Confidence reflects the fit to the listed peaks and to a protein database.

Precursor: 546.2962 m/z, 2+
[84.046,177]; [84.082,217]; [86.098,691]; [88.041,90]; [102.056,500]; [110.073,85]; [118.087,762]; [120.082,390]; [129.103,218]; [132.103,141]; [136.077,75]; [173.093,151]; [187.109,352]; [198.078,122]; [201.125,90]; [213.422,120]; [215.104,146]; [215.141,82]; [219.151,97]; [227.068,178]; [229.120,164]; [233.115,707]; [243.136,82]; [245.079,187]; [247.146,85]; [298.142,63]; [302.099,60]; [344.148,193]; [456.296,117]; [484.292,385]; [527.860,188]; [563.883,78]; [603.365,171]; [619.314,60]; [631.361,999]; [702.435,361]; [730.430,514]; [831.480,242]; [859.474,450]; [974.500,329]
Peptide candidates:
1) REVVFVEDV 99%
Mods: none | Calculated monoisotopic mass: 1090.5659 Da | Mass error: +11.0 ppm | Share of listed intensity explained: 72% | Cleavages seen: 5 of 8 | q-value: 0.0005 | Source protein: E3 ubiquitin-protein ligase UBR5 (UBR5, O95071) | Protein positions: 654-662 | Species: Homo sapiens | Precursor neutral mass: 1090.578 Da
Fragment assignments: 84.046 imm(E-H2O), 88.041 imm(D), 102.056 imm(E), 118.087 y1, 120.082 imm(F), 201.125 int. EV-CO, 215.104 y2-H2O, 219.151 int. VF-CO, 227.068 int. ED-H2O, 229.120 int. EV, 233.115 y2, 245.079 int. ED, 247.146 int. VF, 344.148 y3-H2O, 456.296 a4, 484.292 b4, 603.365 a5, 631.361 b5, 702.435 a6, 730.430 b6, 831.480 a7, 859.474 b7, 974.500 b8

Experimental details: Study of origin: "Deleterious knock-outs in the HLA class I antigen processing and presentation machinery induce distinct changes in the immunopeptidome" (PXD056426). Source organism: Homo sapiens. Experimental condition: strain: HAP1; material: cultured cells; extract: HLA class I immunopeptides (W6/32 immunoprecipitation). The experiment did not involve protease digestion of the sample. Acquisition details: instrument Q Exactive HF, fragmentation HCD.